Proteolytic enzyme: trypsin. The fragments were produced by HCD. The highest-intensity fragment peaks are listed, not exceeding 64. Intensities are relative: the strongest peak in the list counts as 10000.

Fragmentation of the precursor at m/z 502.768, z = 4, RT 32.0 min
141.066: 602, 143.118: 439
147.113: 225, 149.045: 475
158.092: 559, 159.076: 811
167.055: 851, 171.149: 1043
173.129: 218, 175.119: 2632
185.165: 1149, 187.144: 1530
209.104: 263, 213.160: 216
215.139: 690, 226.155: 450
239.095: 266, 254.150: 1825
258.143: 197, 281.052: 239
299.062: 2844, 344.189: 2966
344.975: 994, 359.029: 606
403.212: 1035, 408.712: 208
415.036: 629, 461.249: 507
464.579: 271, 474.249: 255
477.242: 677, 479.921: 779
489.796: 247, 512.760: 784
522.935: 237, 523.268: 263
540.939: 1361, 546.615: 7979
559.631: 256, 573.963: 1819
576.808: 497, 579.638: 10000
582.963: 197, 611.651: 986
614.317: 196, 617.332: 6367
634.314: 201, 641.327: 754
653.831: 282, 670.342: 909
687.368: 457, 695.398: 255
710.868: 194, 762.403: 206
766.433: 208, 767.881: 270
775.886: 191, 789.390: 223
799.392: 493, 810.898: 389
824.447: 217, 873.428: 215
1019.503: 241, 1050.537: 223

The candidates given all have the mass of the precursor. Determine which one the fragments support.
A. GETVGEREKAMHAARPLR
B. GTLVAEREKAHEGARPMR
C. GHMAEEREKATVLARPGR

Choice B, GTLVAEREKAHEGARPMR. The number of matched b and y ions is 1 for A, 15 for B and 1 for C.

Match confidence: 0.99
Annotated peaks: b2-H2O 141.066, y1-NH3 158.092, b2 159.076, y1 175.119, int LV-CO 185.165, int TL-CO 187.144, int AH 209.104, int LV 213.160, int TL 215.139, b3-H2O 254.150, int EK 258.143, y6^2 344.189, y3 403.212, y7^2 408.712, y8^2 477.242, y12^3 479.921, y9^2 512.760, y13^3 522.935, y13^3 13C 523.268, y14^3 546.615, y10^2 576.808, y15^3 579.638, y16^3 617.332, y11^2 641.327, y6-NH3 670.342, y6 687.368, y12-NH3^2 710.868, y7-NH3 799.392, y14-NH3^2 810.898